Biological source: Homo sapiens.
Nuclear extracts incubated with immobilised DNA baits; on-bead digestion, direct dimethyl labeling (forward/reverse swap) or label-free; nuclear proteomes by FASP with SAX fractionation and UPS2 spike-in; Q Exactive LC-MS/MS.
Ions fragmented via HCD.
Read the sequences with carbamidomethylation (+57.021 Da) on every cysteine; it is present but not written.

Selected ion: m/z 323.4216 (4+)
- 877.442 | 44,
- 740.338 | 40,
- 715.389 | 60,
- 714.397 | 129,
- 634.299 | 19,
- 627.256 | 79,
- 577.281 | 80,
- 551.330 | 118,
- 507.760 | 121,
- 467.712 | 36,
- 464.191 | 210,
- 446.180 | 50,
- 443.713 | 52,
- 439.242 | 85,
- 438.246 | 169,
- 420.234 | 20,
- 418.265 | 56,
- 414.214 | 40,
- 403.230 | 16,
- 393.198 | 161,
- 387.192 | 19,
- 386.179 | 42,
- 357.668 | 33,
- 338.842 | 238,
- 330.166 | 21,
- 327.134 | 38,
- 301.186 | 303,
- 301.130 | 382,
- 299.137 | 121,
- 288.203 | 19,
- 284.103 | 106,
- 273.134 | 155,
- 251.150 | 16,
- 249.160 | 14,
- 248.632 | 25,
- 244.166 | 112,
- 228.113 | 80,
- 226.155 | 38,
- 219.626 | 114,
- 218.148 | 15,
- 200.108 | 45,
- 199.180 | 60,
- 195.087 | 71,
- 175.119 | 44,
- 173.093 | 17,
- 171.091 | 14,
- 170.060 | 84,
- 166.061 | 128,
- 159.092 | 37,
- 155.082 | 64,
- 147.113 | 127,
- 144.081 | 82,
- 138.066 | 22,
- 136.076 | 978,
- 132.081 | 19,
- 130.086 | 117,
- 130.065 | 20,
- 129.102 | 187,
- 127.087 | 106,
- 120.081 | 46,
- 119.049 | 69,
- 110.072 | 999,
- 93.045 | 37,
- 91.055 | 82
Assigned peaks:
147.113 → y1 +K
244.166 → y2 +P
301.186 → y3 +G
438.246 → y4 +H
219.626 → y4 2+
551.330 → y5 +I
714.397 → y6 +Y
507.760 → y8 2+ +HY
338.842 → y8 3+
393.198 → y9 3+ +Y
414.214 → b3 +IYH
577.281 → b4 +Y
740.338 → b5 +Y
129.102 → y1-H2O
130.086 → y1-NH3
226.155 → y2-H2O
420.234 → y4-H2O
249.160 → a2
127.087 → GP-CO internal
155.082 → GP internal
195.087 → HG internal
251.150 → IH internal
273.134 → YH-CO internal
299.137 → YY-CO internal
301.130 → YH internal
327.134 → YY internal
464.191 → YHY internal
627.256 → YHYY internal
110.072 → Imm-H
136.076 → Imm-Y
Rank 1: IYHYYIHGPK (prob. 99%)
Calculated mass: 1289.6557 Da | Precursor mass error: +1.2 ppm | Protein match: Structural maintenance of chromosomes flexible hinge domain-containing protein 1 (SMCHD1, A6NHR9) | Position in protein: 349-358 | Taxon: Homo sapiens | Order not fixed by the main ion series: none